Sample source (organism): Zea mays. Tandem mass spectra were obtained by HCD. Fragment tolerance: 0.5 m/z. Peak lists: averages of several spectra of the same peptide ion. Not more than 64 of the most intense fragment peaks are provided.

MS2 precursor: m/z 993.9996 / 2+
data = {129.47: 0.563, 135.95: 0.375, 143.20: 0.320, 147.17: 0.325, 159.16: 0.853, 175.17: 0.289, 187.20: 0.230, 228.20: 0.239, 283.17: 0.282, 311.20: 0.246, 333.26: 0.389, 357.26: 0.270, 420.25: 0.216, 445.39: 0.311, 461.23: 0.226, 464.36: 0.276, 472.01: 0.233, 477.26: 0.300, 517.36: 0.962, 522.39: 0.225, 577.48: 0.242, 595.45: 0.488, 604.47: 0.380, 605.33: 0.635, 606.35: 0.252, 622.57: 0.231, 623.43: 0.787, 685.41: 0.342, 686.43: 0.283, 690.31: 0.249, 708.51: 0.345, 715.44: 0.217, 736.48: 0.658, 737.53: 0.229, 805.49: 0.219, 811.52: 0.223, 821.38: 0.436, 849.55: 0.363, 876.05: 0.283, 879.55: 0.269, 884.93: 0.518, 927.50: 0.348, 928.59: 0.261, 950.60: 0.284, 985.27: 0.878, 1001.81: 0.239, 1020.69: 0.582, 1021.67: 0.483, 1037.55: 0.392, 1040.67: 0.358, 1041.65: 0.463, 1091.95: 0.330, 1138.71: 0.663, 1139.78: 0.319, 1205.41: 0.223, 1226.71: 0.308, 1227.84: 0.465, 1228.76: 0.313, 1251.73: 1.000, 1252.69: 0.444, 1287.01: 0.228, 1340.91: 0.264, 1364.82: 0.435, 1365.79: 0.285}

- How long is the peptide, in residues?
  17 amino acid residues.

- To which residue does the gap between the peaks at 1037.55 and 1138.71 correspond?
  The residue matching the gap of 101.16 is threonine (T), residue mass 101.05.

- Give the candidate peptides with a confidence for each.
  EELNHIITSAFQSPSWK - 99%

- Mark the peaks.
  * 147.17 = y1
* 159.16 = immonium W
* 333.26 = y2
* 420.25 = y3
* 517.36 = y4
* 604.47 = y5
* 605.33 = b5-H2O
* 623.43 = b5
* 708.51 = a6
* 715.44 = y6-NH3
* 736.48 = b6
* 737.53 = b6 13C
* 849.55 = b7
* 879.55 = y7
* 950.60 = y8 or b8
* 985.27 = precursor-H2O 2+
* 1037.55 = y9
* 1138.71 = y10
* 1139.78 = y10 13C
* 1251.73 = y11
* 1252.69 = y11 13C
* 1364.82 = y12

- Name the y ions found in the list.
  y1, y2, y3, y4, y5, y7, y9, y10, y11 and y12.

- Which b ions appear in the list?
  b5, b6 and b7.

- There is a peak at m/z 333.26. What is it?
  m/z 333.26 represents y2, namely the last 2 residues (WK), charge 1+.